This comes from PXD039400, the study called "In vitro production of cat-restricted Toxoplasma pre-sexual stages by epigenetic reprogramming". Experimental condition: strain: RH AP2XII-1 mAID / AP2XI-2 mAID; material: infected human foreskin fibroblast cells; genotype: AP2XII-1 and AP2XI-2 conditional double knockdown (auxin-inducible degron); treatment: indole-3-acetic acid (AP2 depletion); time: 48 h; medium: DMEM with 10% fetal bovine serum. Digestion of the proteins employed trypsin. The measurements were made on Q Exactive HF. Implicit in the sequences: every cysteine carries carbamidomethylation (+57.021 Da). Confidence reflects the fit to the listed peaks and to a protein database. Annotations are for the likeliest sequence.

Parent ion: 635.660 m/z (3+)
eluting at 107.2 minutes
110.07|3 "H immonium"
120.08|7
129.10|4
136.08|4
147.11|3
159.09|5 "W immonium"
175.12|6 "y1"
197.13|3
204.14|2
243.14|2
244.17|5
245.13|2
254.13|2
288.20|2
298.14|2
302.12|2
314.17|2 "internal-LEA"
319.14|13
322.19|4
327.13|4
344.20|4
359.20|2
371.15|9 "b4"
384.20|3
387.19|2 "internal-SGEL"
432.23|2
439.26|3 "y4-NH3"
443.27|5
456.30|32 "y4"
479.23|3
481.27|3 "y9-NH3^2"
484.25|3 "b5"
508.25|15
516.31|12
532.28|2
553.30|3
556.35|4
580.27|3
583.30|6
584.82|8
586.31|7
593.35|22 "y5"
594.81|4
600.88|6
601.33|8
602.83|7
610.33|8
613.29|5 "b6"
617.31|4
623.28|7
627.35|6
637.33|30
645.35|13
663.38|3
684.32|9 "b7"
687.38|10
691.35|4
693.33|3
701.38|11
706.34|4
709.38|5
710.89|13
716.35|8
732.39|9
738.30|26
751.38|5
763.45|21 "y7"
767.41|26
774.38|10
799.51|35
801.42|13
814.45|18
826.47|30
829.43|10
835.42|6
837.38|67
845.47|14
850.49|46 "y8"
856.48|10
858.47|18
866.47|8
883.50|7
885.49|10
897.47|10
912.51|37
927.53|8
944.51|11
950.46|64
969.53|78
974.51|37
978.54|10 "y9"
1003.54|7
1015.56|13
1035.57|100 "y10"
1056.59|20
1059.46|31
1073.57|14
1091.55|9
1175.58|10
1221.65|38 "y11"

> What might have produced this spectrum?
PSGELEAWGQSGIHPIAR [99%]

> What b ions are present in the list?
b4, b5, b6 and b7.

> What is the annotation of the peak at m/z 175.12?
The peak at m/z 175.12 is assigned to y1, which represents the last residue (R), charge 1+.

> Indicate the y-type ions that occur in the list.
y1, y4, y5, y7, y8, y9, y10 and y11.

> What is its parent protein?
2-oxoisovalerate dehydrogenase subunit alpha (TGVEG_239490, A0A125YLZ8, Toxoplasma gondii), residues 469 to 486 (other genes whose proteins hold it: 1).